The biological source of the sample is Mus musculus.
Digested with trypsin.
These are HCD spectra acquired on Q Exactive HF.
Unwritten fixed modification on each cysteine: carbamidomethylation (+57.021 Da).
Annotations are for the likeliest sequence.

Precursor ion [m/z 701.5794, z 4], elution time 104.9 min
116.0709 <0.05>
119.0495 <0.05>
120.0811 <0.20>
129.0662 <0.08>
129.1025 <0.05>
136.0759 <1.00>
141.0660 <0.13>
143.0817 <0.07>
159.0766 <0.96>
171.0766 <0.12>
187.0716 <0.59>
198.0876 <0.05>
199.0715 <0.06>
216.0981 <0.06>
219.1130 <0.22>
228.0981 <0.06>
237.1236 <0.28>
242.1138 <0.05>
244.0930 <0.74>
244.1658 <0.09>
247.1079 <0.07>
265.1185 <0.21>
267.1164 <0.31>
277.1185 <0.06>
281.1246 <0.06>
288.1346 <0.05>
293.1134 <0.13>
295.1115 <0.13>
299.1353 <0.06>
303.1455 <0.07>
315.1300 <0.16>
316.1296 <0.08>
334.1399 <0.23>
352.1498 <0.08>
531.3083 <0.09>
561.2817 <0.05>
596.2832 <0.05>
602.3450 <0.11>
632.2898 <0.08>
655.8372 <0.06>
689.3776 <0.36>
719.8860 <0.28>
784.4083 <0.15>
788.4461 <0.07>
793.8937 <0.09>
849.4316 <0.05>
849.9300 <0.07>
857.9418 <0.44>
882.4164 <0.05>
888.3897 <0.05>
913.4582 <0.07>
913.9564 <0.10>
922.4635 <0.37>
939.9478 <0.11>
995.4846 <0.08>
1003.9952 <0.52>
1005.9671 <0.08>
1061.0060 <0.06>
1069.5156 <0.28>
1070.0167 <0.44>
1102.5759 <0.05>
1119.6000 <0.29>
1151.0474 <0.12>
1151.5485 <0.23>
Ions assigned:
244.17	y(2) +PK
531.31	y(4) +MR
602.35	y(5) +A
689.38	y(6) +S
788.45	y(7) +V
1119.60	y(10) +PSF
719.89	y(12) 2+ +YR
784.41	y(13) 2+ +E
857.94	y(14) 2+ +F
922.46	y(15) 2+ +E
1004.00	y(16) 2+ +Y
1069.52	y(17) 2+ +M
1151.05	y(18) 2+ +Y
187.07	b(2) +DA
244.09	b(3) +G
315.13	b(4) +A
129.10	y(1)-H2O
1102.58	y(10)-NH3
849.43	y(14)-NH3 2+
913.46	y(15)-H2O 2+
913.96	y(15)-NH3 2+
995.48	y(16)-NH3 2+
1061.01	y(17)-NH3 2+
159.08	a(2)
216.10	a(3)
129.07	internal-AG
237.12	internal-TY-CO
247.11	internal-TY-H2O
265.12	internal-TY
267.12	internal-YM-CO
277.12	internal-EF
293.11	internal-YE
295.11	internal-YM
334.14	internal-STY-H2O
352.15	internal-STY
596.28	internal-FEYR
120.08	F immonium
136.08	Y immonium
849.93	y(14)-NH3 2+ iso1
1070.02	y(17) 2+ iso1
1151.55	y(18) 2+ iso1
Interpretation: DAGASTYMYEFEYRPSFVSAMRPK (prob. 99%)
Theoretical neutral mass: 2802.2782 Da
Precursor error: +3.7 ppm
Matched intensity: 85%
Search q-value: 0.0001
Protein match: Carboxylesterase 1D (Ces1d, Q8VCT4)
Position in protein: 437-460
Species: Mus musculus